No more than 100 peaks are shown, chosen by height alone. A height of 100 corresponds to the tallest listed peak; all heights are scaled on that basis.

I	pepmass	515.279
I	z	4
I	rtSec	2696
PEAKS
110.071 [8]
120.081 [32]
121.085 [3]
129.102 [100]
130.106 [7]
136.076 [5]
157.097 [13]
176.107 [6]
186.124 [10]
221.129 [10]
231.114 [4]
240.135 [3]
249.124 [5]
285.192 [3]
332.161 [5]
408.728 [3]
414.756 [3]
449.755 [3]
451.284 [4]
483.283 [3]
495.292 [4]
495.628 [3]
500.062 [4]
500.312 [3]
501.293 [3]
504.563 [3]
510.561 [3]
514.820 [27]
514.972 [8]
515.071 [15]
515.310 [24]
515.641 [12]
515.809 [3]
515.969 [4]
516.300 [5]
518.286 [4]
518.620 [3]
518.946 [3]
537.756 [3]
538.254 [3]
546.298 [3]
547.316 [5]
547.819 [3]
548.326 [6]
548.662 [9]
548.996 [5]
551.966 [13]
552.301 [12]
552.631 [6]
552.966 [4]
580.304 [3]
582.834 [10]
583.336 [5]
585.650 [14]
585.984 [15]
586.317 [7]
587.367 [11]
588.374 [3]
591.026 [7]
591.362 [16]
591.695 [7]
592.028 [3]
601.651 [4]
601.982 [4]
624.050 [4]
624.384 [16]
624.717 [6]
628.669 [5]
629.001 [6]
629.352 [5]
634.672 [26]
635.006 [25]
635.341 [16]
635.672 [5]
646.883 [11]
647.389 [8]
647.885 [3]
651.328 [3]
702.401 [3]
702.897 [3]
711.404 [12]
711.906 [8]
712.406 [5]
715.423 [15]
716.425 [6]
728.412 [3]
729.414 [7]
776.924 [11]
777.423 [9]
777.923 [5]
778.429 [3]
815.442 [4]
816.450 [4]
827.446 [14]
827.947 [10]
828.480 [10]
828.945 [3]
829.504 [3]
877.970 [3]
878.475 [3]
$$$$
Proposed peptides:
- GVFTTMEKAGAHLQGGAKRV, 0.99
Monoisotopic mass: 2057.0840 Da; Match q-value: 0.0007; From protein: Glyceraldehyde-3-phosphate dehydrogenase (GAPDH, P04406); Position in protein: 100-119; Organism: Homo sapiens; Order not shown by the fragments: G1-V2, G10-A11, G15-V20
Fragment ions: 110.071 is Imm-H | 120.081 is Imm-F | 121.085 is Imm-F M+1 | 129.102 is a2 | 130.106 is a2 M+1 | 157.097 is b2 | 221.129 is int FT-CO | 231.114 is int FT-H2O | 249.124 is int FT | 414.756 is y8++ | 483.283 is y9++ | 518.286 is y15+++ | 518.620 is y15+++ M+1 | 547.316 is y11++ | 547.819 is y11++ M+1 | 551.966 is y16+++ | 552.301 is y16+++ M+1 | 552.631 is y16+++ M+2 | 552.966 is y16+++ M+3 | 582.834 is y12++ | 583.336 is y12++ M+1 | 585.650 is y17+++ | 585.984 is y17+++ M+1 | 586.317 is y17+++ M+2 | 587.367 is y6 | 588.374 is y6 M+1 | 634.672 is y18+++ | 635.006 is y18+++ M+1 | 635.341 is y18+++ M+2 | 635.672 is y18+++ M+3 | 646.883 is y13++ | 647.389 is y13++ M+1 | 647.885 is y13++ M+2 | 702.401 is y14-H2O++ | 702.897 is y14-NH3++ | 711.404 is y14++ | 711.906 is y14++ M+1 | 712.406 is y14++ M+2 | 715.423 is y7 | 716.425 is y7 M+1 | 776.924 is y15++ | 777.423 is y15++ M+1 | 777.923 is y15++ M+2 | 778.429 is y15++ M+3 | 827.446 is y16++ | 827.947 is y16++ M+1 | 877.970 is y17++ | 878.475 is y17++ M+1

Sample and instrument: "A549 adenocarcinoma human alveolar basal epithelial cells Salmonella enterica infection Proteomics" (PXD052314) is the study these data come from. Organisms in this study: Escherichia coli and Homo sapiens. Recorded for this sample: strain: A549; material: cells. The samples were not digested with a protease. Tandem mass spectra were obtained on Orbitrap Exploris 480 by means of HCD fragmentation.